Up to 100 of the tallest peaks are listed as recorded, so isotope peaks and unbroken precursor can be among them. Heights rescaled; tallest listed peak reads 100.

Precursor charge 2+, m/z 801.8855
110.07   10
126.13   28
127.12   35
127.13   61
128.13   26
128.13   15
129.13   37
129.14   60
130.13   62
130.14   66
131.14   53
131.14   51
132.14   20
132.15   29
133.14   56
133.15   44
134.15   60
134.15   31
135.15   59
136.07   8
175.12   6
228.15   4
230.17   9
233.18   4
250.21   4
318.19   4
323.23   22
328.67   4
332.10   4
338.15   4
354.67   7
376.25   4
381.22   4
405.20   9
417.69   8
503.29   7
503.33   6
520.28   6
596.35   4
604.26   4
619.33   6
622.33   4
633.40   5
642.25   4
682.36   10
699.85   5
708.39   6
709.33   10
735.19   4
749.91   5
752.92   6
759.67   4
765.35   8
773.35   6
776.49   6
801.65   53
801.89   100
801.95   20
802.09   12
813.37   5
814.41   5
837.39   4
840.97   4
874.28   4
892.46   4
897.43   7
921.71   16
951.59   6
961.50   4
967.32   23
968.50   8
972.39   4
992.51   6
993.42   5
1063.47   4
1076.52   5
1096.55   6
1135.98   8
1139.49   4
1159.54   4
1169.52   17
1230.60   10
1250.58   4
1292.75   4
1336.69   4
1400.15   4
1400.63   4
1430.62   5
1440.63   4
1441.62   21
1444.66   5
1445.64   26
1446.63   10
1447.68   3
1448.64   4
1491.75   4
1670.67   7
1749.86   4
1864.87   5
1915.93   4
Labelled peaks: 126.13 -> tag reporter | 127.12 -> tag reporter | 127.13 -> tag reporter | 128.13 -> tag reporter | 128.13 -> tag reporter | 129.13 -> tag reporter | 129.14 -> tag reporter | 130.13 -> tag reporter | 130.14 -> tag reporter | 131.14 -> tag reporter | 131.14 -> tag reporter | 132.14 -> tag reporter | 132.15 -> tag reporter | 133.14 -> tag reporter | 133.15 -> tag reporter | 134.15 -> tag reporter | 134.15 -> tag reporter | 135.15 -> tag reporter | 136.07 -> Imm-Y | 175.12 -> y1 | 765.35 -> b4 | 801.89 -> precursor^2 | 1169.52 -> y9
Top hit: [TMTpro]-ENC[Carbamidomethyl]GC[Carbamidomethyl]VYQLR (highly likely)
Mods: a TMTpro tag on the N-terminus, carbamidomethylation on C3 and carbamidomethylation on C5; Molecular formula: C60[13C]7H108N18[15N]2O21S2; Theoretical neutral mass: 1601.7615 Da; Cleavages seen: 3 of 9; Protein's organism: Homo sapiens; Precursor neutral mass: 1601.756 Da; Residues the ladder does not order: N2-G4, C5-L9

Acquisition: Sample source (organism): Homo sapiens. The sample: run type: fraction series; material: spinal cord tissue; extract: high-pH reversed-phase peptide fraction; fraction: 57. Cleaved with trypsin. Measured on Orbitrap Astral (HCD).